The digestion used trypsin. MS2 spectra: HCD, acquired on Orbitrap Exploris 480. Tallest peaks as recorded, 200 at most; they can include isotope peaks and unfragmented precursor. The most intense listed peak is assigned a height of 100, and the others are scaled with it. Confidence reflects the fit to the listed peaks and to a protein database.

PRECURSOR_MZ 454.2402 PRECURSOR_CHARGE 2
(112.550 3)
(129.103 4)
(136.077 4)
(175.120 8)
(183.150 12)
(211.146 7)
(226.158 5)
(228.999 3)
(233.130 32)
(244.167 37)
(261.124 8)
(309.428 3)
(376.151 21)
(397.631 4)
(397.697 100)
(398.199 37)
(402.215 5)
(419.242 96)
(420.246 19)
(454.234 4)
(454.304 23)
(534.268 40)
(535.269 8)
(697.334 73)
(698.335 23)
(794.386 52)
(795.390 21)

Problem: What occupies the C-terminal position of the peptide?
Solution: R (arginine).

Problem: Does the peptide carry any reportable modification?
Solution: No modifications to list.

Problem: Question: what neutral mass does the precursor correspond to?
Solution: Multiplying (m/z − 1.00728) by 2 gives a neutral mass of 906.466 Da.

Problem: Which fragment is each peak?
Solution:
ion	m/z
y1 +R	175.12
y3 +PF	419.24
y4 +D	534.27
y5 +Y	697.33
y6 +P	794.39
y6^2	397.70
b2 +IP	211.15
y3-17	402.22
a2	183.15
internal PY-28	233.13
internal PY	261.12
internal PYD	376.15
Imm-Y	136.08
y6^2 13C	398.20
y3 13C	420.25
y4 13C	535.27
y5 13C	698.34
y6 13C	795.39

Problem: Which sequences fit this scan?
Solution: IPYDPFR
Reliability: 0.99

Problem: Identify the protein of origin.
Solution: Hsp20/alpha crystallin family (DEACI_1745, A0A8S0X6J1), residues 4 to 10.

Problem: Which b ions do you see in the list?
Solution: b2.

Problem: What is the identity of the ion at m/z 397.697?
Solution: At m/z 397.697: y6^2, corresponding to the last 6 residues (PYDPFR), charge 2+.

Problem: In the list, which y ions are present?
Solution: y1, y3, y4, y5 and y6.